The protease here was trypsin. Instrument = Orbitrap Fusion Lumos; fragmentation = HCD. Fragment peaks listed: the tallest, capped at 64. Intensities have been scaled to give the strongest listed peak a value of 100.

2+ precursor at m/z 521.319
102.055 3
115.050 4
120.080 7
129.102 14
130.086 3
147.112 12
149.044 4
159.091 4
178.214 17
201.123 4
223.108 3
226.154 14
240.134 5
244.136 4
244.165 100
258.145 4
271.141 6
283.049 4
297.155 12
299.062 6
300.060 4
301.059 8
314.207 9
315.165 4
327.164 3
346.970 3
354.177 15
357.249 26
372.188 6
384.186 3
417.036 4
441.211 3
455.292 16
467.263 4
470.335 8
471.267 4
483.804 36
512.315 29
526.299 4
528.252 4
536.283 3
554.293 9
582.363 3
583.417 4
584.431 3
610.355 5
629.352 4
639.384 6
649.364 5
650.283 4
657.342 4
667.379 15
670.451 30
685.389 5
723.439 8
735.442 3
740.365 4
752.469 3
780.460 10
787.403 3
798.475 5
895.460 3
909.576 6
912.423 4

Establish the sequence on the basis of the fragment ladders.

Precursor (2+) at m/z 521.319: neutral mass 1040.623 Da.

y ions, from the C-terminus, starting at water plus a proton (19.018):
y1 147.112: +128.094 = K
y2 244.165: +97.053 = P
y3 357.249: +113.084 = L/I
y4 470.335: +113.086 = L/I
y5 583.417: +113.082 = L/I
y6 670.451: +87.034 = S
Going from the last y ion to the whole peptide (MH+): 371.18 = an unresolved gap

The b ladder begins at 1.007 (a proton) and is read from the N-terminus:
b? 372.188: +371.181 = an unresolved gap
b? 685.389: +313.201 = an unresolved gap
b? 798.475: +113.086 = L/I
Delta mass, final b ion to full peptide (MH+ minus water): 225.15 = a gap that may be K + P (this step gives no order)

Reading, N- to C-terminus: {371.181}SLLLPK (unresolved stretches are given as masses). L stands for leucine or isoleucine, which have the same mass.

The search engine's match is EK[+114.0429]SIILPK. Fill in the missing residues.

371.181 = EK[+114.0429] (calculated 371.180)
Peptide mass: 1040.623 Da (calculated).

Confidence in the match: near certain, 99%
Assigned peaks: 244.165: y(2) | 670.451: y(6) | 512.315: p-H2O²⁺ | 357.249: y(3) | 667.379: b(5)-H2O | 354.177: b(2)-H2O | 226.154: y(2)-H2O | 129.102: y(1)-H2O | 147.112: y(1) | 780.460: b(6)-H2O | 314.207: int. SII | 554.293: b(4)-H2O | 470.335: y(4) | 372.188: b(2) | 798.475: b(6) | 685.389: b(5) | 583.417: y(5) | 201.123: int. SI | 441.211: b(3)-H2O | 130.086: y(1)-NH3 | 102.055: a(1)